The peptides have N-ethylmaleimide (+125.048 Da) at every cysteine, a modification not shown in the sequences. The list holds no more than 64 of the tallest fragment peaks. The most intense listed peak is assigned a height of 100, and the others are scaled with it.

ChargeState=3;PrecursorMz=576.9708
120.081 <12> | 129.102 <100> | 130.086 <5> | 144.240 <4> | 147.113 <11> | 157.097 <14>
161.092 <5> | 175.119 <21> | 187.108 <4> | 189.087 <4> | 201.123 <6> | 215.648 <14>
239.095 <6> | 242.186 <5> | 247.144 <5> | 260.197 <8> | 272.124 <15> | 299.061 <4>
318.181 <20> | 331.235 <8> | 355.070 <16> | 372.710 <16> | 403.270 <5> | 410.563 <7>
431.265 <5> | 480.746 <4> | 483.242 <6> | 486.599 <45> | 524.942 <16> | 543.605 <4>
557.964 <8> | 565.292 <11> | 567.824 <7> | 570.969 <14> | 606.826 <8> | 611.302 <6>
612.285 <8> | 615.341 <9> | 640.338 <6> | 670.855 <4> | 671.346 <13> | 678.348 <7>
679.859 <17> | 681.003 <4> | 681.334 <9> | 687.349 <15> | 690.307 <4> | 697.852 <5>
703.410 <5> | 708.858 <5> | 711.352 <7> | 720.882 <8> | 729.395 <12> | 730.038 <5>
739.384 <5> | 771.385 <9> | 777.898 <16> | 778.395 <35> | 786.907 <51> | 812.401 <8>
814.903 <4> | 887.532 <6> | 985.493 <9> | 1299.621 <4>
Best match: GVDVELRSEQGEVRR [99%]
Chemical formula: C70H121N25O26; Monoisotopic mass: 1727.8915 Da; Backbone bonds with an ion: 9 of 14; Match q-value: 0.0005; Order taken from the database: L6-R7, S8-E9, Q10-E12, V13-R14
Peak labels:
- a2, 129.102
- b2, 157.097
- y1, 175.119
- y3++, 215.648
- b3, 272.124
- y6++, 372.710
- y8++, 480.746
- y12+++, 486.599
- y13+++, 524.942
- y14+++, 557.964
- precursor-H2O+++, 570.969
- y10-NH3++, 606.826
- y10++, 615.341
- y11-H2O++, 670.855
- y11-NH3++, 671.346
- y11++, 679.859
- y12-NH3++, 720.882
- y12++, 729.395
- b14++, 777.898
- y13-NH3++, 778.395
- y13++, 786.907
- b9, 985.493
- b12, 1299.621

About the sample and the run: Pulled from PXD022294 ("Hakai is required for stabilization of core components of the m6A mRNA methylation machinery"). Organism(s): Drosophila melanogaster. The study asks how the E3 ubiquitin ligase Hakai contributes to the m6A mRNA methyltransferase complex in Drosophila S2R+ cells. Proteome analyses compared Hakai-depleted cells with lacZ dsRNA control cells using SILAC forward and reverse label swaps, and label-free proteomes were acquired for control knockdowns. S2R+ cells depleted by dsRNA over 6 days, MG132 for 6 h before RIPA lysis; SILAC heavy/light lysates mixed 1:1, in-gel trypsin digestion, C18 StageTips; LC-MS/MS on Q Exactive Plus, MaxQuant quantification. Experimental condition: strain: S2R+; material: cells; genotype: control knockdown (lacZ dsRNA). The digesting enzyme was trypsin. Acquired on Q Exactive Plus with HCD.